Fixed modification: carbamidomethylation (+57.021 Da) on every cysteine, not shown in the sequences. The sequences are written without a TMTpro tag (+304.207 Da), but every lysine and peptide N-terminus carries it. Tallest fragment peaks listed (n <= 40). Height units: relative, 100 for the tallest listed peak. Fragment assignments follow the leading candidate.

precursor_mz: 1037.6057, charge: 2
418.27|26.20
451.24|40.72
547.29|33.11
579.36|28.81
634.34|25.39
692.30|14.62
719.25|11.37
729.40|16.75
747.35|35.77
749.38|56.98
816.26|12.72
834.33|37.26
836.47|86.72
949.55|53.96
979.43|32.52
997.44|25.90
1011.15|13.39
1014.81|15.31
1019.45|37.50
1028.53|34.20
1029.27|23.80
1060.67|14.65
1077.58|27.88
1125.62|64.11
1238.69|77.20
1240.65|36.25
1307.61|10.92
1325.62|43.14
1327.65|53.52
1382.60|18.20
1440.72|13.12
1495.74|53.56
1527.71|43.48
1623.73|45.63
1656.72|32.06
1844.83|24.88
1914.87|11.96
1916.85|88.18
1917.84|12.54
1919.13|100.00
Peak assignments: 836.47 (y5) | 1238.69 (b8) | 1125.62 (b7) | 749.38 (y4) | 949.55 (y6) | 1495.74 (b11) | 1327.65 (y9) | 1623.73 (b12) | 1527.71 (y11) | 1325.62 (b9) | 451.24 (y1) | 834.33 (b5) | 1240.65 (y8) | 747.35 (b4) | 1028.53 (p-H2O 2+) | 547.29 (b2) | 979.43 (b6-H2O) | 1656.72 (y12) | 579.36 (y2) | 1077.58 (y7) | 418.27 (b1) | 997.44 (b6) | 634.34 (b3) | 1382.60 (b10) | 729.40 (b4-H2O) | 692.30 (y3) | 1440.72 (y10) | 816.26 (b5-H2O) | 719.25 (a4) | 1307.61 (b9-H2O)
Call: LESLSYQLSGLQK (99%)
Modified residues: only the fixed ones
Theoretical neutral mass: 2073.1967 Da
Mass error: +0.1 ppm
Explained intensity: 76%
Bond coverage: 12 of 12
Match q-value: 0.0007
Protein: Lamin-B2 (LMNB2, Q03252)
Location: 314-326
Observed mass: 2073.197 Da
Order not fixed by the main ion series: none

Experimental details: The analysed material came from Homo sapiens. FASP tryptic digestion, TMTpro 16-plex or TMT 10-plex labelling, basic reversed-phase prefractionation into 10 concatenated fractions, nanoLC on C18 Orbitrap Fusion Lumos, data-dependent SPS-MS3 reporter quantitation. Digest: trypsin. Acquired on Orbitrap Fusion Lumos with CID. Expect fragment mass errors of up to 0.5 m/z.